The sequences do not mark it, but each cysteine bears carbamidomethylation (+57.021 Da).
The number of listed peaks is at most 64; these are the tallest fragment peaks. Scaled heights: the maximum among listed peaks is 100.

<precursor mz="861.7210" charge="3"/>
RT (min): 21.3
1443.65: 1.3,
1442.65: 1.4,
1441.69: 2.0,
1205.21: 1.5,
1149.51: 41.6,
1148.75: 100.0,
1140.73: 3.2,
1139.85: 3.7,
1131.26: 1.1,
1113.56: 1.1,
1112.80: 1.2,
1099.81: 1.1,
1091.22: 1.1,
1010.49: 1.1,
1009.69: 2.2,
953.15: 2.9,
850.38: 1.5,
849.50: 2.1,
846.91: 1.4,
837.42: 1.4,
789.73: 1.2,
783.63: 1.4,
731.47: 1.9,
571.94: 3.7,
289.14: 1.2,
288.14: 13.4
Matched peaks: {"b19^2": 1148.75, "y2": 288.14, "y9^2": 571.94, "b17^2": 1009.69, "y7": 849.50, "b12": 1441.69, "b12+i": 1442.65}
Assignment: MMENATRYPMSEHRPGEYDIR
ID confidence: high
Other candidates: none found
Chemical formula: C108H167N33O35S3
Calculated mass: 2582.1464 Da
Bonds covered: 4 of 20
Protein match: Ribosomal protein L9 domain-containing protein (Tb05.6E7.50, Q57UC5)
Position in protein: 64-84
Species: Trypanosoma brucei
Stretches of unproven order: M1-E12, H13-R14, P15-E17, Y18-D19, I20-R21

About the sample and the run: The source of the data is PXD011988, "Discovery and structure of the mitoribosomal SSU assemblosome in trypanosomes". Sample: Trypanosoma brucei brucei TREU927. Affinity-purified small subunit assembly intermediate of the Trypanosoma brucei mitochondrial ribosome was analysed by LC-MS/MS to inventory mitoribosomal proteins and maturation factors. The inventory supported a cryo-EM structure. No comparison groups are designed. Reduction (TCEP), alkylation (iodoacetamide), Lys-C and trypsin digestion, Sep-Pak tC18 cleanup; LC-MS/MS on LTQ Orbitrap Elite, 120,000 resolution MS1, ion trap fragmentation. Sample details: strain: TREU927; material: affinity-purified mitoribosomal small subunit assembly intermediate. Protein digestion was performed with trypsin. MS instrument: LTQ Orbitrap Elite. Fragment tolerance: 0.5 m/z.